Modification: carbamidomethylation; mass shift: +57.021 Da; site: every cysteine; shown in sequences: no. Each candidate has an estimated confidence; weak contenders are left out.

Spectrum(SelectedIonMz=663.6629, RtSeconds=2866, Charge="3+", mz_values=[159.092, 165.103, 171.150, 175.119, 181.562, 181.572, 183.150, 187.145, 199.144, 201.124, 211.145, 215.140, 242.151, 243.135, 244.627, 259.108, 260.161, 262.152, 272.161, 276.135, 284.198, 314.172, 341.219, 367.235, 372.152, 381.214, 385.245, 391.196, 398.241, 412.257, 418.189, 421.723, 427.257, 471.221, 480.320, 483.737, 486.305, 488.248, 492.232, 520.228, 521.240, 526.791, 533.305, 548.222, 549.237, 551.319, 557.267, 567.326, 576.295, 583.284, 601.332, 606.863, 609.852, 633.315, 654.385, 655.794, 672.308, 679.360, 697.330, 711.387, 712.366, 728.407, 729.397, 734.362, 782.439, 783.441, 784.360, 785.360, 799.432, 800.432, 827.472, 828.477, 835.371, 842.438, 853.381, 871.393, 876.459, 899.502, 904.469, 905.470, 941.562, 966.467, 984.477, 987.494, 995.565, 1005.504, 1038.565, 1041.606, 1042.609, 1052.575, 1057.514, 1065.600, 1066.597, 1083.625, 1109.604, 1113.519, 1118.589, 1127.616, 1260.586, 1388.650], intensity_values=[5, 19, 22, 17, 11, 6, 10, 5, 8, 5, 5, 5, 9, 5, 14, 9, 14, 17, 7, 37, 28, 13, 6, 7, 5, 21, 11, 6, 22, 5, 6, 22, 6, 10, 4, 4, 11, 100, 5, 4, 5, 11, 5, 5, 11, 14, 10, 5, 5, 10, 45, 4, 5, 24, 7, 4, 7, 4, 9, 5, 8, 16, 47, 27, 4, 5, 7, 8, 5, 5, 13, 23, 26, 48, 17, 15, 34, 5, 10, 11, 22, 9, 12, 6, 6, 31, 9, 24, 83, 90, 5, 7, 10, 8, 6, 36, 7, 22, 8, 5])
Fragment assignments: 175.119 = y1 +R | 262.152 = y2 +S | 391.196 = y3 +E | 488.248 = y4 +P | 244.627 = y4^2 | 601.332 = y5 +L | 729.397 = y6 +Q | 876.459 = y7 +F | 1005.504 = y8 +E | 1118.589 = y9 +L | 583.284 = b5 | 697.330 = b6 +N | 784.360 = b7 +S | 871.393 = b8 +S | 984.477 = b9 +L | 1113.519 = b10 +E | 557.267 = b10^2 | 1260.586 = b11 +F | 1388.650 = b12 +Q | 471.221 = y4-NH3 | 711.387 = y6-H2O | 712.366 = y6-NH3 | 987.494 = y8-H2O | 853.381 = b8-H2O | 966.467 = b9-H2O | 483.737 = b9-H2O^2
Proposed peptide: TSSHK(+42.01)NSSLEFQLPESR
Match confidence: 99%
Next best: none
Chemical formula: C84H133N25O31 | Calculated mass: 1987.9599 Da | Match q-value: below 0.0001 | Measured neutral mass: 1987.967 Da | Residues whose order the peaks leave open: T1-K5

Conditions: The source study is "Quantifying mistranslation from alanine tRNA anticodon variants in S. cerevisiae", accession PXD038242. Organism: Saccharomyces cerevisiae. Proteins were subjected to digestion with trypsin. MS2 spectra: HCD, acquired on Orbitrap Eclipse.